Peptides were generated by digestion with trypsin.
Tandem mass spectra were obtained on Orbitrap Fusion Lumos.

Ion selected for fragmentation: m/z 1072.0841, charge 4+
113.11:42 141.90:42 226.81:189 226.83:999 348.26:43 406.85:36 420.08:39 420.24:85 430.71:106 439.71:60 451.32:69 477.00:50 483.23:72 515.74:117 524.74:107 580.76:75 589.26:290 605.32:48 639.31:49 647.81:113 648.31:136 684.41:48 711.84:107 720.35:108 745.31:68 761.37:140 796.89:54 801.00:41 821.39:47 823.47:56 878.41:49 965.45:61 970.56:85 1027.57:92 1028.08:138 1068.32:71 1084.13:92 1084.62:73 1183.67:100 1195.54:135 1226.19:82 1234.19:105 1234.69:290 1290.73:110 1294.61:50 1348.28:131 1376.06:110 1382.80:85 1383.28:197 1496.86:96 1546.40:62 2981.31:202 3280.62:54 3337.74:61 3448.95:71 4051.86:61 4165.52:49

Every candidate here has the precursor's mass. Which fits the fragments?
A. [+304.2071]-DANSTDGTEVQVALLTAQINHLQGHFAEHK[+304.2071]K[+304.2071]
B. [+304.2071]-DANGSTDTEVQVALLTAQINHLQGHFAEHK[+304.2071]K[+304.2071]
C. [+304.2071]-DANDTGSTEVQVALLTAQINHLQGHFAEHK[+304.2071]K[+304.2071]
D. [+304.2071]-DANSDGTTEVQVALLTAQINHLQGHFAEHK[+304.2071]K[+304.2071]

C, which is [+304.2071]-DANDTGSTEVQVALLTAQINHLQGHFAEHK[+304.2071]K[+304.2071].

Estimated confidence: 99%
Explained peaks:
b1 420.24
y1 451.32
b3 605.32
y6(2+) 684.41
b4 720.35
b5 821.39
b6 878.41
b7 965.45
y11(2+) 970.56
y12(2+) 1027.57
y12(2+) 13C 1028.08
y13(2+) 1084.13
y15(2+) 1183.67
b9 1195.54
y16(2+) 1234.19
y16(2+) 13C 1234.69
y17(2+) 1290.73
b10 1294.61
y19(2+) 1382.80